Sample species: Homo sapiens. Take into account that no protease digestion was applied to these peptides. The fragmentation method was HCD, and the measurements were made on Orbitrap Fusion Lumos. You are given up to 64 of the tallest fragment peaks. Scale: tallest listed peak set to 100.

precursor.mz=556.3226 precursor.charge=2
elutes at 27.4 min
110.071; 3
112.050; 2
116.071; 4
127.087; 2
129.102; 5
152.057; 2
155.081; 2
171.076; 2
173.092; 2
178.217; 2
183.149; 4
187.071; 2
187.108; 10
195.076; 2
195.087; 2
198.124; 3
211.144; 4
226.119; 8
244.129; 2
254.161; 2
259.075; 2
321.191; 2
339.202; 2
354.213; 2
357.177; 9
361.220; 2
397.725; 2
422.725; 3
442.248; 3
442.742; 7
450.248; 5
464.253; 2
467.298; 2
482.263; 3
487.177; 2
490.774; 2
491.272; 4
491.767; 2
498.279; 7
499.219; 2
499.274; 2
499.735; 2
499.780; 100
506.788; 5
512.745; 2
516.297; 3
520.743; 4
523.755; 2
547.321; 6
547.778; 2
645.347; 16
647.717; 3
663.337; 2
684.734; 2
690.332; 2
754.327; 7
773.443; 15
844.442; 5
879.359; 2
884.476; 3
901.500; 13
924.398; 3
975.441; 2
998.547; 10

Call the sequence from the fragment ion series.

The precursor ion (m/z 556.3226, charge 2+) has a neutral mass of 1110.631 Da.

y ions: C-terminus first, starting mass water plus a proton (19.018):
y 361.220: +342.202 = a stretch of undetermined residues
y 498.279: +137.059 = H
y 645.347: +147.068 = F
y 773.443: +128.096 = K
y 901.500: +128.057 = Q
y 998.547: +97.047 = P
What remains between the final y ion and the whole peptide (MH+)? 113.09 = L/I

From a start of one proton (1.007), the b ions read from the N-terminal end:
b2 211.144: +210.137 = a gap that could be L/I + P
b3 339.202: +128.058 = Q
b4 467.298: +128.096 = K

Sequence with mass gaps: LPQKFH[342.202 Da]. L stands for leucine or isoleucine, which have the same mass.

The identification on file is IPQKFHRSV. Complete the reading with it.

342.202 Da is RSV, whose residues add up to 342.202.
The whole peptide comes to 1110.630 Da, against 1110.631 measured.

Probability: 99%
Interpreted peaks: 361.220: y3+; 498.279: y4+; 645.347: y5+; 773.443: y6+; 901.500: y7+; 998.547: y8+; 499.780: y8++; 211.144: b2+; 339.202: b3+; 467.298: b4+; 187.108: y2-H2O+; 884.476: y7-NH3+; 442.248: y7-H2O++; 442.742: y7-NH3++; 490.774: y8-H2O++; 321.191: b3-H2O+; 183.149: a2+; 547.321: precursor-H2O++; 198.124: internal PQ-CO; 226.119: internal PQ; 354.213: internal PQK; 110.071: immonium H